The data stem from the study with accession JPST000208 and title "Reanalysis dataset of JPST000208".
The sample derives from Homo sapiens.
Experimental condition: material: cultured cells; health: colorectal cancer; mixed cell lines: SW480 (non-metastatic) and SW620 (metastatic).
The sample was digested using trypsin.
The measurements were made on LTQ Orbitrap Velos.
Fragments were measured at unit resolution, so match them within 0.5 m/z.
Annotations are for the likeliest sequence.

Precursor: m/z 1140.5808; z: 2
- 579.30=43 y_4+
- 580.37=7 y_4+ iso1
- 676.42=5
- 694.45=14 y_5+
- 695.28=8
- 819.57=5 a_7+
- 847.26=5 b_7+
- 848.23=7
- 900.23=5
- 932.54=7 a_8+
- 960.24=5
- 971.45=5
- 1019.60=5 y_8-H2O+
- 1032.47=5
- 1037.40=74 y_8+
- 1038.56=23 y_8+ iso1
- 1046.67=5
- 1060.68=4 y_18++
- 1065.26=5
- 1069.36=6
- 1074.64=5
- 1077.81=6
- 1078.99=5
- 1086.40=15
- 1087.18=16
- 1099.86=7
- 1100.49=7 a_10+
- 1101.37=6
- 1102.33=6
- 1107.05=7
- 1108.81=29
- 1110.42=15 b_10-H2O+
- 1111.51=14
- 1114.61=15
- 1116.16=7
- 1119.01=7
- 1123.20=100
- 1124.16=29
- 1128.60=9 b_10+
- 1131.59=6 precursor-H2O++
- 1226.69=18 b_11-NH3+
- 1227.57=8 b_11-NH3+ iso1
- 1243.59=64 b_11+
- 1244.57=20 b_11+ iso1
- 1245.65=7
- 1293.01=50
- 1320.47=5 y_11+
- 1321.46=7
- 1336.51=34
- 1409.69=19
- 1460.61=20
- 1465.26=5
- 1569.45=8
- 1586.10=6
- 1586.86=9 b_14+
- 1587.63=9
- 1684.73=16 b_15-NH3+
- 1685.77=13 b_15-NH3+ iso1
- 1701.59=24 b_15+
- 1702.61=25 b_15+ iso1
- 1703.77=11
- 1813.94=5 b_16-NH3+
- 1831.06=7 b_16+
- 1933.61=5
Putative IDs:
1. C[+57.0215]RLFVGNLPADITEDEFKR (almost certain)
Modifications: carbamidomethylation on C1
Monoisotopic mass: 2279.1369 Da
Precursor error: +4.5 ppm
Matched intensity: 46%
Bonds covered: 8 of 18
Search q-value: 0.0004
Protein match: Splicing factor, proline- and glutamine-rich (SFPQ, P23246)
Location: 297-315